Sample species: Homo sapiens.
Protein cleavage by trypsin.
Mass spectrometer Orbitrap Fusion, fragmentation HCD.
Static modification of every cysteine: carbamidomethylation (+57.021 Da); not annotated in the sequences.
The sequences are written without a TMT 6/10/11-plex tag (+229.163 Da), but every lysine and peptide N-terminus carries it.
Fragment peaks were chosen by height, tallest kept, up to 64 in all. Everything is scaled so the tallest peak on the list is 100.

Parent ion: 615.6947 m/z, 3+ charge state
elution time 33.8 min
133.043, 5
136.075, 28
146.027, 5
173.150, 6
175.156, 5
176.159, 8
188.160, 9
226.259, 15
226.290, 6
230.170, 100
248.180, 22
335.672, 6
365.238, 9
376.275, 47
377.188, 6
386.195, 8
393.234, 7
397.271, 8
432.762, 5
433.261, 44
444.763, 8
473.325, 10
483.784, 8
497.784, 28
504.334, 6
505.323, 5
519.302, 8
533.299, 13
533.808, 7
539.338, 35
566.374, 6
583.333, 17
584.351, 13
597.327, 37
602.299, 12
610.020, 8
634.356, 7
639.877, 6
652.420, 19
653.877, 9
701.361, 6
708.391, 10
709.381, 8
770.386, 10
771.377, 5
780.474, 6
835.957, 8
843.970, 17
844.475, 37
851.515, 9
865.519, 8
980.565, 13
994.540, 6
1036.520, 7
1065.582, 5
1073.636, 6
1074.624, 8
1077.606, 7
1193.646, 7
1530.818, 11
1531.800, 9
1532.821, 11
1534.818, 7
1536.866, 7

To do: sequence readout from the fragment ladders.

At charge 3+, a precursor m/z of 615.6947 gives a neutral mass of 1844.062 Da.

For the y series, read from the C-terminus and start from water plus a proton (19.018):
y1 376.275: +357.257 = K(+229.16)
y2 539.338: +163.063 = Y
y3 652.420: +113.082 = L/I
y4 780.474: +128.054 = Q
y5 851.515: +71.041 = A
y6 980.565: +129.050 = E
Remainder from the last y ion to MH+: 864.50 = residues not identified by this step

Start at 1.007 (a proton) and follow the b series from the N-terminus:
b1 393.234: +392.227 = Y with the terminal +229.16
b3 865.519: +472.285 = possibly D + K(+229.16) (order not shown)
b5 1065.582: +200.063 = possibly A + E (order not shown)
b6 1193.646: +128.064 = Q
(MH+ - H2O) less the final b ion: 633.41 = residues not identified by this step

Combined: Y<472.285>EAQLYK. These steps give only the mass of each gap. I and L are not distinguished.

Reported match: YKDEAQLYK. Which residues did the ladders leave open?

472.285: K[TMT6plex]D, 472.285 by calculation
Its calculated mass is 1844.065 Da, and the precursor gives 1844.062.

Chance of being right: 99%
Assignments:
whole tag	230.170
y1	376.275
b3^2	433.261
b6^2	597.327
y2	539.338
imm(Y)	136.075
b4^2	497.784
y3	652.420
y6	980.565
b5^2	533.299
y5	851.515
a1	365.238
b7^2	653.877
parent-NH3^3	610.020
b3	865.519
b1	393.234
b6	1193.646
y4	780.474
b5	1065.582